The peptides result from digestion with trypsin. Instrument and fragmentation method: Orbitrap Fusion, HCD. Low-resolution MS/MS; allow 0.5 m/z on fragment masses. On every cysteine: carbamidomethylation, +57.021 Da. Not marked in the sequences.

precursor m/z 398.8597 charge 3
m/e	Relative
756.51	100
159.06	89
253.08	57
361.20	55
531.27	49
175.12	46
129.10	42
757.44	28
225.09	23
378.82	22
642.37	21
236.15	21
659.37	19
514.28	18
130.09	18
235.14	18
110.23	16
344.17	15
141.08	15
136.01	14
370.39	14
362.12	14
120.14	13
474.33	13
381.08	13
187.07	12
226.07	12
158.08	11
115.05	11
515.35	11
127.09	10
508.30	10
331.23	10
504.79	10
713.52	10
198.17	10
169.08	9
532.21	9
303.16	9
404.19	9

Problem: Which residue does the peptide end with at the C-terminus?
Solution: R, that is, arginine.

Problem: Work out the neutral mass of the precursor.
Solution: In daltons, 1193.557, from (m/z − 1.00728) × 3.

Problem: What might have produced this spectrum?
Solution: DADHPQGLWR
Estimated probability: 99%

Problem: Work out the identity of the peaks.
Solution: 175.12 y(1), 361.20 y(2), 474.33 y(3), 531.27 y(4), 659.37 y(5), 756.51 y(6), 378.82 y(6)^2, 504.79 y(8)^2, 187.07 b(2), 158.08 y(1)-NH3, 344.17 y(2)-NH3, 514.28 y(4)-NH3, 642.37 y(5)-NH3, 169.08 b(2)-H2O, 159.06 Imm-W, 362.12 y(2) isotope, 532.21 y(4) isotope, 757.44 y(6) isotope

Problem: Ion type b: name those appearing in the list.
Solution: b2.